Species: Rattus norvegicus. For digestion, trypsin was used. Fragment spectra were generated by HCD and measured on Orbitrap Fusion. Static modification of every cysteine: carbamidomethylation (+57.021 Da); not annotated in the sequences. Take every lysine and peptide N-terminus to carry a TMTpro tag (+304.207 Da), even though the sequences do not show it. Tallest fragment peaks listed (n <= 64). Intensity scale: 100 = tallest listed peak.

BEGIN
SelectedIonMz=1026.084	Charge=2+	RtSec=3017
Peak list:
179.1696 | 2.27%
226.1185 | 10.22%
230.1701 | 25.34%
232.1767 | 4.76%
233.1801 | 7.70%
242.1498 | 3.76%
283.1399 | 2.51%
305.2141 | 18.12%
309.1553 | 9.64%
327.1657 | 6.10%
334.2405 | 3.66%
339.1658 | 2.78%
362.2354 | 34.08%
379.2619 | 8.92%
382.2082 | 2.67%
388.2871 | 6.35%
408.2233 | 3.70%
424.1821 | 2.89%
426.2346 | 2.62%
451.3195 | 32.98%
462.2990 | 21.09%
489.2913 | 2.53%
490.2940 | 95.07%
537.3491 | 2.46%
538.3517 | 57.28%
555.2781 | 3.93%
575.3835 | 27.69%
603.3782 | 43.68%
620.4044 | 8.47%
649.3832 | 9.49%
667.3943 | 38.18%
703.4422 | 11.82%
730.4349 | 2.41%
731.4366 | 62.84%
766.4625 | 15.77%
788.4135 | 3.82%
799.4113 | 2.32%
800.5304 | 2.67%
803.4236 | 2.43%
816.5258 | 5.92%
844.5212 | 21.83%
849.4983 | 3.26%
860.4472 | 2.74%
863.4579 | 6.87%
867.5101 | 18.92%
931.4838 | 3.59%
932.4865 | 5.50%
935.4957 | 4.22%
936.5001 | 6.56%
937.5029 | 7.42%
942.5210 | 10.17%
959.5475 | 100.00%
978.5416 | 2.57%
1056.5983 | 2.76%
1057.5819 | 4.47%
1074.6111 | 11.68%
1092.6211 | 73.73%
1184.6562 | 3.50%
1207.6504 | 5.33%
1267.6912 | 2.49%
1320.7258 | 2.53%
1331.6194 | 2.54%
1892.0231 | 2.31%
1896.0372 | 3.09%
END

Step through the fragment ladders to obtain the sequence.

The precursor sits at m/z 1026.084 with charge 2+, so the neutral mass is 2050.153 Da.

Here is the y series, read from the C-terminus and starting from water plus a proton (19.018):
y1 451.3195: +432.3017 = K(+304.21)
y2 538.3517: +87.0322 = S
y3 667.3943: +129.0426 = E
y4 766.4625: +99.0682 = V
y5 867.5101: +101.0476 = T
y7 1092.6211: +225.1110 = possibly P + Q (order not shown)
y8 1207.6504: +115.0293 = D
y9 1320.7258: +113.0754 = L/I
Gap between the last y ion and the whole peptide (MH+): 730.43 = a gap that this step does not resolve

b fragments, read from the N-terminus, starting with one proton (1.007):
b1 362.2354: +361.2281 = G with the terminal +304.21
b2 490.2940: +128.0586 = Q
b3 603.3782: +113.0842 = L/I
b4 731.4366: +128.0584 = Q
b5 844.5212: +113.0846 = L/I
b6 959.5475: +115.0263 = D
b7 1056.5983: +97.0508 = P
b8 1184.6562: +128.0579 = Q

This spectrum was matched to GQIQLDPQTVESK, which has a computed mass of 2050.156 Da. The steps do not tell L from I, so the letters chosen there are not shown by the ladders.

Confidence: almost certain, 99%
Fragment ions:
* 451.3195 = y1
* 538.3517 = y2
* 667.3943 = y3
* 766.4625 = y4
* 867.5101 = y5
* 1092.6211 = y7
* 1207.6504 = y8
* 1320.7258 = y9
* 362.2354 = b1
* 490.2940 = b2
* 603.3782 = b3
* 731.4366 = b4
* 844.5212 = b5
* 959.5475 = b6
* 1056.5983 = b7
* 1184.6562 = b8
* 649.3832 = y3-H2O
* 849.4983 = y5-H2O
* 978.5416 = y6-NH3
* 1074.6111 = y7-H2O
* 942.5210 = b6-NH3
* 1267.6912 = b9-H2O
* 334.2405 = a1
* 462.2990 = a2
* 575.3835 = a3
* 703.4422 = a4
* 816.5258 = a5
* 226.1185 = int. PQ
* 242.1498 = int. QI
* 309.1553 = int. PQT-H2O
* 327.1657 = int. PQT
* 426.2346 = int. PQTV
* 555.2781 = int. PQTVE
* 305.2141 = tag ion